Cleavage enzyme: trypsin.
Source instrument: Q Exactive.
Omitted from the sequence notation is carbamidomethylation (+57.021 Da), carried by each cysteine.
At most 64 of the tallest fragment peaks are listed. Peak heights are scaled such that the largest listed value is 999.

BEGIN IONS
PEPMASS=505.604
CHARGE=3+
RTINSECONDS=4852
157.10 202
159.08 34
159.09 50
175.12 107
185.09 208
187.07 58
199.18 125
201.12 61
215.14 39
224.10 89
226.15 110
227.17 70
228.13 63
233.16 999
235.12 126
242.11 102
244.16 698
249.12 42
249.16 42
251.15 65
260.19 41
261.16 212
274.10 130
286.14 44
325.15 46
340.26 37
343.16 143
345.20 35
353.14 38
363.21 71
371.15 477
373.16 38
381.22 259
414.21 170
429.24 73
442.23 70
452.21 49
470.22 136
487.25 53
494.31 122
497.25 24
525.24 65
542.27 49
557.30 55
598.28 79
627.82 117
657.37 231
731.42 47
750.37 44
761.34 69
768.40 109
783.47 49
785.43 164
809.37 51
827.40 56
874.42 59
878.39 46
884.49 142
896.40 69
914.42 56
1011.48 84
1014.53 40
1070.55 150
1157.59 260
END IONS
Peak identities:
y2 +PK 244.16
y3 +H 381.22
y4 +L 494.31
y5 +Y 657.37
y6 +Q 785.43
y7 +V 884.49
y9 +GE 1070.55
y10 +S 1157.59
y11^2 +P 627.82
b2 +IF 261.16
y2-H2O 226.15
y3-H2O 363.21
y6-NH3 768.40
a2 233.16
internal PS-CO 157.10
internal GE-CO 159.08
internal PS 185.09
internal GE 187.07
internal PSG-H2O 224.10
internal VQ 228.13
internal HP 235.12
internal PSG 242.11
internal LH 251.15
internal SGE 274.10
internal GEV 286.14
internal PSGE 371.15
internal YLH 414.21
internal PSGEV 470.22
internal QYLH 542.27
internal PSGEVQ 598.28
Proposed peptides: {"IFPSGEVQYLHPK": "99%"}
PTMs: none
Chemical formula: C72H107N17O19
Calculated mass: 1513.7929 Da
Intensity explained: 74%
Backbone bonds with an ion: 9 of 12
Order not fixed by the main ion series: I1-F2, G5-E6, P12-K13